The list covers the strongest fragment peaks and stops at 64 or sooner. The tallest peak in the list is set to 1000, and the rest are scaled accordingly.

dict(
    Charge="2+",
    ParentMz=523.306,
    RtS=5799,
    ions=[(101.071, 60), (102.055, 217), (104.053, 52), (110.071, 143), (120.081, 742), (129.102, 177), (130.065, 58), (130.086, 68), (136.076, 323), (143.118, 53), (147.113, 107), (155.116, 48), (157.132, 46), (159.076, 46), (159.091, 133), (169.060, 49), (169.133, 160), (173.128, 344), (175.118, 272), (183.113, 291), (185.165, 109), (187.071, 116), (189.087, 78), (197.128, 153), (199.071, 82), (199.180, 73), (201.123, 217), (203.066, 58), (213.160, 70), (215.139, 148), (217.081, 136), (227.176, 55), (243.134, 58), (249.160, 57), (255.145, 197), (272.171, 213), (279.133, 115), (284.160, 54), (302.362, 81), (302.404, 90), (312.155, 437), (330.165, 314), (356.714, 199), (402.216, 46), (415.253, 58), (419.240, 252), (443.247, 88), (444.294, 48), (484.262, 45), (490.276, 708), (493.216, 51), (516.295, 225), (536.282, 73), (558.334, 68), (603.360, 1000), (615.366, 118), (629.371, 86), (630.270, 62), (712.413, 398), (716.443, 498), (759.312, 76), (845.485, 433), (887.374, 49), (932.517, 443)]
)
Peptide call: LSEILAFPR [secure]
PTMs: none | Molecular formula: C49H80N12O13 | Calculated mass: 1044.5968 Da | Share of listed intensity explained: 65% | Bonds covered: 8 of 8 | Observed mass: 1044.597 Da | Residues the ladder does not order: none
Peak identities: y1 +R 175.118; y2 +P 272.171; y3 +F 419.240; y4 +A 490.276; y5 +L 603.360; y6 +I 716.443; y7 +E 845.485; y8 +S 932.517; b2 +LS 201.123; b3 +E 330.165; b4 +I 443.247; y2-17 255.145; y3-17 402.216; b2-18 183.113; b3-18 312.155; a2 173.128; a4 415.253; int(SE-28) 189.087; int(SE-18) 199.071; int(IL-28) 199.180; int(EI-28) 215.139; int(SE) 217.081; int(IL) 227.176; int(EI) 243.134; immonium E 102.055; immonium F 120.081

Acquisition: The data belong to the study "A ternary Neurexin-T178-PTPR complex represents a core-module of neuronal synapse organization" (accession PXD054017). Species listed for the study: Mus musculus and Rattus norvegicus. Sample details: material: brain membrane fraction; treatment: none (input membranes); method: Q Exactive HF-X, HCD top25. Proteins were proteolysed with trypsin. For these spectra the fragmentation method was HCD.